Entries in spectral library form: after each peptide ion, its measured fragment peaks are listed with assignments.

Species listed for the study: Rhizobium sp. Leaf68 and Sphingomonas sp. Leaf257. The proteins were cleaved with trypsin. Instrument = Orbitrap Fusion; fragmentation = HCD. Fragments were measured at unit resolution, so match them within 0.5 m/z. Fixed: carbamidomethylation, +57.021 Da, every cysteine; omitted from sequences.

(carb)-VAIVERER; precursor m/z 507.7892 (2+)
115.1 20 a1+
129.0 8
136.0 8
143.1 20 b1+
145.1 8
157.1 6 y1-H2O+
171.0 6
173.1 7
175.1 26 y1+
185.1 9
201.1 4
213.2 4
214.2 30 b2+
230.7 17
255.1 4
271.2 6
272.1 5
299.2 4 a3+
302.1 4
304.2 5 y2+
327.2 11 b3+
328.2 8
333.2 3
344.6 5
401.3 8 y6++
413.2 4
415.3 5
428.2 3
436.7 16
437.4 6
446.3 3
460.3 7 y3+
473.1 5
477.4 4
486.4 100
498.6 5
499.3 86
503.2 8
516.3 4
532.5 6
572.3 12 y4-NH3+
573.3 16
574.3 9
586.3 9
589.3 5 y4+
602.4 6
603.4 4
628.3 6
671.3 21 y5-NH3+
672.3 5 y5-NH3+ isotope
688.4 10 y5+
699.4 4
715.5 4
716.4 5
784.5 10 y6-NH3+
801.5 6 y6+
812.4 8 a7+
830.5 6
840.4 7 b7+
841.4 4 b7+ isotope
855.6 13 y7-NH3+
858.5 7
872.5 8 y7+
901.3 4
How sure: fairly confident

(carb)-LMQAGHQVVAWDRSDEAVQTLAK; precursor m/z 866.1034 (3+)
129.1 15 a1+ or y1-H2O+
157.0 12 b1+
185.2 18
213.1 12
218.1 13 y2+
316.1 19
357.2 9
373.2 9
401.3 10
403.3 9
429.2 9
487.2 8 b4+
504.3 8 b9++
599.0 12
609.3 10 y11++
617.3 12
628.6 13
629.4 11
653.4 9
655.4 11
672.1 10
681.2 8 b6+
685.3 9 y18+++
716.4 8
722.6 8
727.7 8 y20+++
728.5 12
730.0 9
738.8 8
742.6 10
748.2 11
764.8 29
770.6 16 y21+++
795.5 8 y14++
814.4 65 y22+++
844.6 10
845.5 11
846.2 12
848.6 9
852.1 100
853.7 65
854.7 23
860.5 42
891.5 25 b8-NH3+
892.5 11 b8-NH3+ isotope
894.7 14 y16++
903.4 9
930.7 8
931.9 52
932.7 14
934.0 10 b16++
958.5 19 y17++
969.8 15 b17++
981.4 39
982.3 9
990.5 9 b9-NH3+
1019.4 16
1027.2 10 y18++
1038.1 14
1055.7 62 y19++
1056.6 11
1061.7 10
1082.9 9
1091.1 24 y20++
How sure: fairly confident